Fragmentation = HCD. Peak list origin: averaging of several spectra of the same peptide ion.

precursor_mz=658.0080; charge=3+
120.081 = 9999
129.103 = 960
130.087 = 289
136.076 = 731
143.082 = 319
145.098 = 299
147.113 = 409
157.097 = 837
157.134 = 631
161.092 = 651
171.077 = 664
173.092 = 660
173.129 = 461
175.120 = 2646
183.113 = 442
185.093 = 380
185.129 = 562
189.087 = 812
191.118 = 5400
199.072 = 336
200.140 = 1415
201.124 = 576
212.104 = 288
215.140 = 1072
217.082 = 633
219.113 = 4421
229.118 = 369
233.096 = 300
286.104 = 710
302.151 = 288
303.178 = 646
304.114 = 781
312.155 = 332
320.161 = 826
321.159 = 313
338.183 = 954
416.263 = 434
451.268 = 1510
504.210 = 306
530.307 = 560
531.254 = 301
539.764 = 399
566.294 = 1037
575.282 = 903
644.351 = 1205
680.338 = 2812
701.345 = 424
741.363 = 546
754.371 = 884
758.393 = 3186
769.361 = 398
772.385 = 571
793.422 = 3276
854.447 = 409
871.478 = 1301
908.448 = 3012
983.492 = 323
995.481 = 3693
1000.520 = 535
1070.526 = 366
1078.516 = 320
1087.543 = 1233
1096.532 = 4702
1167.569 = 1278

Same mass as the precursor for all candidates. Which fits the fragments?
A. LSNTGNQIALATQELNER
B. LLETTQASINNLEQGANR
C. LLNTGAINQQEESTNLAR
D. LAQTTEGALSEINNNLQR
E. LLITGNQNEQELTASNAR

D

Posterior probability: 0.99
Peaks accounted for: y1 = 175.12, y2 = 303.18, y3 = 416.26, y4 = 530.31, y5 = 644.35, y6 = 758.39, y7 = 871.48, y8 = 1000.52, y9 = 1087.54, b2 = 185.13, b7 = 701.35, b8 = 772.39, y6-NH3 = 741.36, y7-NH3 = 854.45, y8-NH3 = 983.49, y9-NH3 = 1070.53, b8-H2O = 754.37, a2 = 157.13